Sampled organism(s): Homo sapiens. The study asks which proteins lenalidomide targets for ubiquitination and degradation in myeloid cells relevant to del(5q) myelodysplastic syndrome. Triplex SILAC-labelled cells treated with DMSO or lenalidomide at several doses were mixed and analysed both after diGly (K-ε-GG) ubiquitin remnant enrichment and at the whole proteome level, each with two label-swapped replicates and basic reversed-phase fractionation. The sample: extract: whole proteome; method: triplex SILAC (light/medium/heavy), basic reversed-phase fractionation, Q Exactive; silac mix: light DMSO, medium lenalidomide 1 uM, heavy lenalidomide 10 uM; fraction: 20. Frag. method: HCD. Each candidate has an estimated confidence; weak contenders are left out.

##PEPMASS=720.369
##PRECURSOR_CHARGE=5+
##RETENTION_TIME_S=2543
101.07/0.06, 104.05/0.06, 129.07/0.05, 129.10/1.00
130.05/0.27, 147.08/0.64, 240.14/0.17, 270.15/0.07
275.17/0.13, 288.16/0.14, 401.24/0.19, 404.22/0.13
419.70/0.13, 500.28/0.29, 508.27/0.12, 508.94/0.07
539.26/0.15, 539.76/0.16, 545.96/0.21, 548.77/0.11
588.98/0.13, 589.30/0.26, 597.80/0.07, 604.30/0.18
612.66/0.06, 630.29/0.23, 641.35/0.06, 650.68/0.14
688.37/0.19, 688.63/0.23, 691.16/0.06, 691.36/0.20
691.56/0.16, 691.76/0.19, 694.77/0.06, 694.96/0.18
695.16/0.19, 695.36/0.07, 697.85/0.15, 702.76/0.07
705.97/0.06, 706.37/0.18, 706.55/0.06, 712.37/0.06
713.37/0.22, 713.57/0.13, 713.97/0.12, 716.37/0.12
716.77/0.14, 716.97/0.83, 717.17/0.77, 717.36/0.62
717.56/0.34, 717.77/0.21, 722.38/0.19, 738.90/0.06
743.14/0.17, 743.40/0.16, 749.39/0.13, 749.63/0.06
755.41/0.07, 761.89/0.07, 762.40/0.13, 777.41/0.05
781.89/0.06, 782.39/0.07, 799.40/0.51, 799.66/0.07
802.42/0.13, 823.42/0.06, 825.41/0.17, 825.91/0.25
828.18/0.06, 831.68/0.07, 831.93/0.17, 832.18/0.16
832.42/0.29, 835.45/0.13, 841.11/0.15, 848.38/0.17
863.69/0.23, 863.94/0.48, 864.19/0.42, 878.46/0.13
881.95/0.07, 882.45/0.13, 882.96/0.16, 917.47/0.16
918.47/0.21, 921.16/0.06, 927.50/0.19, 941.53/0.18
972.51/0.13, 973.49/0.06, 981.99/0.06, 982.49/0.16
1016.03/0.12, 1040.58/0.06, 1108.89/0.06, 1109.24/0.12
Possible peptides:
1. AGSGKNDHAEKVAEKLEALSVKEETKEDAEEKQ (prob. 0.99)
Modifications: none
Theoretical neutral mass: 3596.7806 Da
Source protein: Ran-specific GTPase-activating protein (RANBP1, P43487)
Organism: Homo sapiens
Precursor neutral mass: 3596.809 Da
Ion assignments: y1 at 147.08; y2 at 275.17; y3 at 404.22; y5 at 604.30; y7 at 848.38; y9 2+ at 539.26; y13 2+ at 781.89; y14 2+ at 825.41; y15 2+ at 881.95; y16 2+ at 917.47; y17 2+ at 981.99; y29 3+ at 1109.24; b2 at 129.07; b7 at 630.29; b9 2+ at 419.70; b12 2+ at 597.80; b14 2+ at 697.85; b15 2+ at 761.89; b15 3+ at 508.27; b16 3+ at 545.96; b17 2+ at 882.96; b17 3+ at 588.98; b18 2+ at 918.47; b18 3+ at 612.66; b21 3+ at 712.37; b24 3+ at 841.11; y1-NH3 at 130.05; a2 at 101.07; parent-H2O 5+ at 716.77; parent-NH3 5+ at 716.97; y9 2+ isotope at 539.76; parent-NH3 5+ isotope at 717.17; parent-NH3 5+ 2nd isotope at 717.36; parent-NH3 5+ 3rd isotope at 717.56; b15 2+ isotope at 762.40; y13 2+ isotope at 782.39; y14 2+ isotope at 825.91; y15 2+ isotope at 882.45